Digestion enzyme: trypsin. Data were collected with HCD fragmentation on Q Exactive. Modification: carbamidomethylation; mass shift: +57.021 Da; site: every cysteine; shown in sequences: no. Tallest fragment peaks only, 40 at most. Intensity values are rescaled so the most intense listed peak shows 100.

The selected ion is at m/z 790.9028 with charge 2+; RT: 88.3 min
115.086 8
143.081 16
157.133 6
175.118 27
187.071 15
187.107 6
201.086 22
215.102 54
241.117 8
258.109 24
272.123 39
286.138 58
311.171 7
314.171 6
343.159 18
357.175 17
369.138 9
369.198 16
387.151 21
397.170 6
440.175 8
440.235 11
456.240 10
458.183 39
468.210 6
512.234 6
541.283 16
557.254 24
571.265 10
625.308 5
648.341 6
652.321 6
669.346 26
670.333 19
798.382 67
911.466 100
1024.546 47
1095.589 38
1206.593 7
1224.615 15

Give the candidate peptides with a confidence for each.
VDAAEAIIEQTAGHR
Chance of being right: 0.99
Alternatives: n/a

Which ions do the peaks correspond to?
175.118 [y1], 369.198 [y3], 440.235 [y4], 541.283 [y5], 669.346 [y6], 798.382 [y7], 911.466 [y8], 456.240 [y8²⁺], 1024.546 [y9], 1095.589 [y10], 1224.615 [y11], 648.341 [y12²⁺], 215.102 [b2], 286.138 [b3], 357.175 [b4], 557.254 [b6], 670.333 [b7], 468.210 [b5-H2O], 652.321 [b7-H2O], 187.107 [a2], 115.086 [internal AA-CO], 143.081 [internal AA], 187.071 [internal DA], 201.086 [internal AE], 258.109 [internal EQ], 272.123 [internal AAE], 314.171 [internal EAI], 343.159 [internal AAEA], 387.151 [internal DAAE]

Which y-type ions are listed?
y1, y3, y4, y5, y6, y7, y8, y9, y10, y11 and y12.

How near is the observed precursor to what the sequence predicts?
Theoretical m/z = 790.9050, thus error = -2.8 ppm.

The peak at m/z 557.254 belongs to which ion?
You are looking at b6 at m/z 557.254, which corresponds to the first 6 residues (VDAAEA), charge 1+.